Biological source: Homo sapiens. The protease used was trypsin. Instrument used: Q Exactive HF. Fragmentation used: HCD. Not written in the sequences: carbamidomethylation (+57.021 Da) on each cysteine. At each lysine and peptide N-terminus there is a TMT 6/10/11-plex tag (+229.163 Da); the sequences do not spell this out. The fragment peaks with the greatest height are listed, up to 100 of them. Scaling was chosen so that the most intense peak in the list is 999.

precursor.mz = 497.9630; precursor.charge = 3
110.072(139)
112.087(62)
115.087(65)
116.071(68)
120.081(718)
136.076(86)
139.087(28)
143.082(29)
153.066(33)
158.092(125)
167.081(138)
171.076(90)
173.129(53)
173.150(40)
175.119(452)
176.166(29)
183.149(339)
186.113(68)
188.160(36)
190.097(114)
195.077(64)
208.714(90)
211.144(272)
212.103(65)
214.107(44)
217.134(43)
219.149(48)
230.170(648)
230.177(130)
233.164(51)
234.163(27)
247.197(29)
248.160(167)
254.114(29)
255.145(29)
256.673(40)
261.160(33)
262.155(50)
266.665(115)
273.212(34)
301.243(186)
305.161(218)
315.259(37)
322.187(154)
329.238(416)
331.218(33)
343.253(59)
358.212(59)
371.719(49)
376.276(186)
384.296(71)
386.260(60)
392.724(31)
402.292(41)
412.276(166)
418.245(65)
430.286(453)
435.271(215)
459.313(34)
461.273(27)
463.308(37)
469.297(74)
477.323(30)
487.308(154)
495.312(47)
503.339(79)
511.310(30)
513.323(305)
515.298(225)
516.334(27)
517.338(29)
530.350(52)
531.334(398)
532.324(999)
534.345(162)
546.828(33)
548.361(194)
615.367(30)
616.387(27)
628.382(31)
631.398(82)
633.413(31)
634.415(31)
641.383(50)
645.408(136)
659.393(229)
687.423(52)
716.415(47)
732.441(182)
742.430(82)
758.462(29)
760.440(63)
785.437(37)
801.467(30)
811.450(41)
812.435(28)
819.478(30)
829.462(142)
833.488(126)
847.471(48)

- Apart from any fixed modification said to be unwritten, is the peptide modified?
  No modification to report.

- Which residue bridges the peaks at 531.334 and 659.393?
  A residue mass of 128.059, that of glutamine (Q), matches the observed gap of 128.059.

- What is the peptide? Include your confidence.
  VTTQTSLPLFR 99%

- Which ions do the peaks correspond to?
  175.119 = y1 +R; 322.187 = y2 +F; 435.271 = y3 +L; 532.324 = y4 +P; 266.665 = y4²⁺; 645.408 = y5 +L; 732.441 = y6 +S; 833.488 = y7 +T; 329.238 = b1 +V; 430.286 = b2 +T; 531.334 = b3 +T; 659.393 = b4 +Q; 760.440 = b5 +T; 847.471 = b6 +S; 158.092 = y1-NH3; 305.161 = y2-NH3; 418.245 = y3-NH3; 515.298 = y4-NH3; 628.382 = y5-NH3; 358.212 = y6-NH3²⁺; 412.276 = b2-H2O; 513.323 = b3-H2O; 641.383 = b4-H2O; 742.430 = b5-H2O; 829.462 = b6-H2O; 301.243 = a1; 402.292 = a2; 503.339 = a3; 631.398 = a4; 819.478 = a6; 183.149 = LP-CO internal; 211.144 = LP internal; 233.164 = LF-CO internal; 261.160 = LF internal; 112.087 = imm(R-NH3); 120.081 = imm(F); 230.170 = cleaved tag

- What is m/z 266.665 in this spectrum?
  You are looking at y4²⁺ at m/z 266.665, which corresponds to the last 4 residues (PLFR), charge 2+.